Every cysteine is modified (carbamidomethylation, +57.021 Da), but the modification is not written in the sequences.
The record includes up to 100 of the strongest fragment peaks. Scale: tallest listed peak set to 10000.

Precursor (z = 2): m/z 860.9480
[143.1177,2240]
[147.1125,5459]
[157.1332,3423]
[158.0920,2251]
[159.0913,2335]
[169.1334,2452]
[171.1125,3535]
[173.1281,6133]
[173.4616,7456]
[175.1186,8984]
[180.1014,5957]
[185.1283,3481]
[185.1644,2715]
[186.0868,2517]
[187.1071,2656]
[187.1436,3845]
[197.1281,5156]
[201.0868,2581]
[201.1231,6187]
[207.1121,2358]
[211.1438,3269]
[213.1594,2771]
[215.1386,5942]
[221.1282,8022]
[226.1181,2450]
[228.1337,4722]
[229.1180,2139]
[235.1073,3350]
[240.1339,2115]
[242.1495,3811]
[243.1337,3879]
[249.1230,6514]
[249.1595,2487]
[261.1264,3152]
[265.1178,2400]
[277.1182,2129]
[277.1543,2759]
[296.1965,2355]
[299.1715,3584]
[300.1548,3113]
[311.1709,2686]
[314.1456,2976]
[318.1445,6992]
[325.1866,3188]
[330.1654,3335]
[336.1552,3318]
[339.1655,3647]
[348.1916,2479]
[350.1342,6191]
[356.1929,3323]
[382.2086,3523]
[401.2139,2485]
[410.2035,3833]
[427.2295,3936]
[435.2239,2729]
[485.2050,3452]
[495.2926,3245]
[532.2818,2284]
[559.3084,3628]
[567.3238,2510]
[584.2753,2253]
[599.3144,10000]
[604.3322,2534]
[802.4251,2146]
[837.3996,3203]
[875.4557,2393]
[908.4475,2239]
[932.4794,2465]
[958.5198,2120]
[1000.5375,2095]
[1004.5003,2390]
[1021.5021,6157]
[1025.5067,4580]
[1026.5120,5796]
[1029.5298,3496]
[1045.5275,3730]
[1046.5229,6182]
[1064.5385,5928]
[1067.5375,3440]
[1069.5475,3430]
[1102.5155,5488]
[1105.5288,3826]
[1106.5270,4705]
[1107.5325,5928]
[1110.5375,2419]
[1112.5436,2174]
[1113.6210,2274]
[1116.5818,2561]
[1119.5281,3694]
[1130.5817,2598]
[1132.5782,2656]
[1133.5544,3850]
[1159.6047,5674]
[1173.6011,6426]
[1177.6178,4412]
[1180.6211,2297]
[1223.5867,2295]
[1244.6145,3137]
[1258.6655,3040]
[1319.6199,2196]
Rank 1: AYDIVLNGTEIGGGSVR
Chance of being right: 45%
Next best: AYDIVLNGTELGGGSVR (confidence 45%)
Fragment matches (first sequence): y1 (175.1186), y6 (532.2818), y9 (875.4557), y10 (932.4794), y11 (1046.5229), y12 (1159.6047), y13 (1258.6655), b2 (235.1073), b3 (350.1342), y1-NH3 (158.0920), y4-NH3 (401.2139), a2 (207.1121)

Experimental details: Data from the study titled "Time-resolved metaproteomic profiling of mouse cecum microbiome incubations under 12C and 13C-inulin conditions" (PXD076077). The proteins underwent trypsin digestion. Recorded with HCD fragmentation (instrument: Orbitrap Fusion).